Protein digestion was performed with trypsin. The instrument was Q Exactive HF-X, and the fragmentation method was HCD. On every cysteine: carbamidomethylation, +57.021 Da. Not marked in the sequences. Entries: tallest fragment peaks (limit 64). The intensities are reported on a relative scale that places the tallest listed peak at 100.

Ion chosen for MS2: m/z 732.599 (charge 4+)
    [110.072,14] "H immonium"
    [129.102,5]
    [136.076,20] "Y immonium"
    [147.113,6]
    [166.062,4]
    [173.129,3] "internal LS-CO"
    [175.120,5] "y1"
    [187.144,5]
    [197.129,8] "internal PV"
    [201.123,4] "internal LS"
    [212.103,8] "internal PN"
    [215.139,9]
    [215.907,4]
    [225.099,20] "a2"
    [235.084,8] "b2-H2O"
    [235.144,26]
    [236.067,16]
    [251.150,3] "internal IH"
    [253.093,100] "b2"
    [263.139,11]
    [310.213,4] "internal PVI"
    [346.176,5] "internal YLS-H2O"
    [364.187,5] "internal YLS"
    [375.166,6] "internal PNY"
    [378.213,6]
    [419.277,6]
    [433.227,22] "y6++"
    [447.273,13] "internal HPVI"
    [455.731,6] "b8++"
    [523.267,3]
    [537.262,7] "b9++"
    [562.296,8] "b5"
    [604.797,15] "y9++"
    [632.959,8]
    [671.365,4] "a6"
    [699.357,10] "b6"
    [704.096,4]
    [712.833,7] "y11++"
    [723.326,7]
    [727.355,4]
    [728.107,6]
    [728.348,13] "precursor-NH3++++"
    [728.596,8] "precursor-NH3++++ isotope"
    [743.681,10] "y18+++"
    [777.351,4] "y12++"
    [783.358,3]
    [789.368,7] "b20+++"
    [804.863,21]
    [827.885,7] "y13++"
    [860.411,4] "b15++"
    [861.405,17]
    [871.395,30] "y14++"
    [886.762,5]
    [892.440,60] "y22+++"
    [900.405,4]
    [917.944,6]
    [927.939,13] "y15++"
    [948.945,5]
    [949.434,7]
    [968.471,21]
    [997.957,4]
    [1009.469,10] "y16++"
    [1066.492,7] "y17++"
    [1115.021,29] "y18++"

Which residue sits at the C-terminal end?
R, arginine.

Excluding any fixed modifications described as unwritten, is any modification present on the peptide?
No.

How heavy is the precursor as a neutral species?
In daltons, 2926.367, from (m/z − 1.00728) × 4.

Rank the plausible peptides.
DHPVIHPNYLSTETDVEDFRQCVR - 99%

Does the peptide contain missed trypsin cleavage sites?
1 missed: after R20.

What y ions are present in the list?
y1, y6, y9, y11, y12, y13, y14, y15, y16, y17, y18 and y22.

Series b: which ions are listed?
b2, b5, b6, b8, b9, b15 and b20.